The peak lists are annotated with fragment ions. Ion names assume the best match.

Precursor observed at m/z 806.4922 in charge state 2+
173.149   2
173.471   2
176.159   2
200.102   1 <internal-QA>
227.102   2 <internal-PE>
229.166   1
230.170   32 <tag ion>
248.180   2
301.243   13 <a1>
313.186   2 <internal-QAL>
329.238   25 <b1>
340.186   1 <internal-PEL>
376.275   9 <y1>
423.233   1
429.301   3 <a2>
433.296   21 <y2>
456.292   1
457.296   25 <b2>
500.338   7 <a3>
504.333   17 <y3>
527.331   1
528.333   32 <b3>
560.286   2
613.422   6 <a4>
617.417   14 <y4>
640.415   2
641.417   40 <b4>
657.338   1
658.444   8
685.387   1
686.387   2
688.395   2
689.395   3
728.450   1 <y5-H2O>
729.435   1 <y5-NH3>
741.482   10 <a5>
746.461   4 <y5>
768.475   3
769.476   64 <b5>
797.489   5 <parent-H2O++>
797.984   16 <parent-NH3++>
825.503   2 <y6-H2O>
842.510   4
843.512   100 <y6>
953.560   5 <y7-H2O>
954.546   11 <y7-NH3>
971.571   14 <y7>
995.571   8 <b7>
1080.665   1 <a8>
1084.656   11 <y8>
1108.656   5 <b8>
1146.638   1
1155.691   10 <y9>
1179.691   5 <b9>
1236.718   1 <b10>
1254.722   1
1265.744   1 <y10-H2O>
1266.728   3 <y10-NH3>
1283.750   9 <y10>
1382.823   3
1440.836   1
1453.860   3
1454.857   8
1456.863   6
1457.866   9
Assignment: (+229.16)-VQALQPELAGK(+229.16) (very strong)
Formula: C67[13C]8H128N16[15N]2O20 | Calculated mass: 1610.9761 Da | Precursor mass error: -3.9 ppm | Explained intensity: 88% | Cleavages seen: 10 of 10 | Order not shown by the fragments: none

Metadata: Organism(s): Thermochaetoides thermophila. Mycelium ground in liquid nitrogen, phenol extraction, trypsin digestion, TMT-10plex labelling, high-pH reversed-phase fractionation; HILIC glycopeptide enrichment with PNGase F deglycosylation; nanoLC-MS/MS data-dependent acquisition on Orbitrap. Sample details: strain: CGMCC 3.17990; material: mycelium; medium: CCM medium; time: 3 days growth; temperature: 30, 50 and 55 °C mixed in one TMT set; fraction: 10. The enzyme used for digestion was trypsin. Run on Q Exactive Plus, fragmented with HCD.